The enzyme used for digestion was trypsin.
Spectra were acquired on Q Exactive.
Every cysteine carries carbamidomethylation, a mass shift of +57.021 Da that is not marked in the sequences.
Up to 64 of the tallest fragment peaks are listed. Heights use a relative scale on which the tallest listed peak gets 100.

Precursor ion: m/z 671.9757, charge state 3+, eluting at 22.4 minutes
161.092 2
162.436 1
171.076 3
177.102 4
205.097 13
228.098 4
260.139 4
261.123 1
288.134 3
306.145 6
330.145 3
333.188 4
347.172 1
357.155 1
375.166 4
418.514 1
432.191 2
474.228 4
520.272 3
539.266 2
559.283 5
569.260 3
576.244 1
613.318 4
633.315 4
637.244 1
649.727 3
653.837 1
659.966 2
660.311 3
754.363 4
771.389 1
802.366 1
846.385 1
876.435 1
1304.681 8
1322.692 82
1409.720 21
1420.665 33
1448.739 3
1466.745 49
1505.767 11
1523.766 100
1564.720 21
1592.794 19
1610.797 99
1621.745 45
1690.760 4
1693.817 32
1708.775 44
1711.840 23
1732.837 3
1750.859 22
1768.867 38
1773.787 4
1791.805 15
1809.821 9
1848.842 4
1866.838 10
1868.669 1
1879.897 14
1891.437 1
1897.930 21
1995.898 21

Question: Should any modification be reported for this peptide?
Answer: Yes, this peptide carries phosphorylation on S17.

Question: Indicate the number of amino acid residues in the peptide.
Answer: It contains 20 residues.

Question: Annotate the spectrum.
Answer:
333.188 y3 +TGR
637.244 y5 +HS[+79.9663]
569.260 y10²⁺
1420.665 y13 +PSV
1564.720 y15 +GS
1621.745 y16 +G
1708.775 y17 +S
1809.821 y18 +T
1866.838 y19 +G
205.097 b2 +FG
306.145 b3 +T
539.266 y5-H3PO4
520.272 y10-H3PO4²⁺
613.318 y12-H3PO4²⁺
1322.692 y13-H3PO4
1409.720 y14-H3PO4
1466.745 y15-H3PO4
1523.766 y16-H3PO4
802.366 y16-H2O²⁺
1610.797 y17-H3PO4
1690.760 y17-H2O
846.385 y17-NH3²⁺
1711.840 y18-H3PO4
1791.805 y18-H2O
1768.867 y19-H3PO4
1848.842 y19-H2O
288.134 b3-H2O
375.166 b4-H2O
432.191 b5-H2O
576.244 b7-H2O
177.102 a2

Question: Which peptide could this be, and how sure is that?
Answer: FGTSGGSPSVGVTSRHS[+79.9663]TGR
Est. probability: 0.90
Alternative assignments: n/a

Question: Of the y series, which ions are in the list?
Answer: y3, y5, y10, y13, y15, y16, y17, y18 and y19.